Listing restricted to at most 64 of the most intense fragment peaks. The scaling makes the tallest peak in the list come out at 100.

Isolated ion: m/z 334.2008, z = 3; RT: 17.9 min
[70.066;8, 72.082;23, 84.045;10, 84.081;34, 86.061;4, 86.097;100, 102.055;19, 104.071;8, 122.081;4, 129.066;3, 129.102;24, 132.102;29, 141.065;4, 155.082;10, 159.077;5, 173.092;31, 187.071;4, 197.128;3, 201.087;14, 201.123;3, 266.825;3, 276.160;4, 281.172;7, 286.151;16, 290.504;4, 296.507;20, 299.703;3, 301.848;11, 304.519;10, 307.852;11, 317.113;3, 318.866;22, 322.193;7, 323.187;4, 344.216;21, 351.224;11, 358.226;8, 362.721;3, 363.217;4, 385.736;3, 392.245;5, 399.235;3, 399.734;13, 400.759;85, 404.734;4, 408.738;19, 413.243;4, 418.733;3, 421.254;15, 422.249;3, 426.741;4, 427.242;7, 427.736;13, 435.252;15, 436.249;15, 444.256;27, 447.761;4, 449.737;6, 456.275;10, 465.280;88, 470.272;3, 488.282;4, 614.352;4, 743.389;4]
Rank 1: REVKREAL
P(correct): 95%
PTMs: none
Formula: C42H77N15O13
Calculated monoisotopic mass: 999.5825 Da
Error: -2.0 ppm
Matched intensity: 32%
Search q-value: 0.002
Protein match: Endoplasmic reticulum transmembrane helix translocase (ATP13A1, Q9HD20)
Protein positions: 702-709
Organism: Homo sapiens
Labelled peaks: 86.10 is immonium L/I; 84.08 is immonium K-NH3; 132.10 is y(1); 72.08 is immonium V; 102.06 is immonium E; 286.15 is b(2); 435.25 is b(7)++; 399.73 is b(6)++; 84.05 is immonium E-H2O; 358.23 is y(6)++; 488.28 is y(4); 426.74 is b(7)-NH3++; 470.27 is y(4)-H2O

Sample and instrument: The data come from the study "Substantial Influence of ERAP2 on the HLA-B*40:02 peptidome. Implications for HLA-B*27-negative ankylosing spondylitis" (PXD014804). The sample derives from Homo sapiens. Recorded for this sample: strain: HMy2.C1R transfected with HLA-B*40:02; material: B lymphoblastoid cells; extract: HLA class I-bound peptides (W6/32 immunoaffinity, acid elution). A protease was not used on the sample before the peptides were measured. Instrument: Q Exactive, HCD.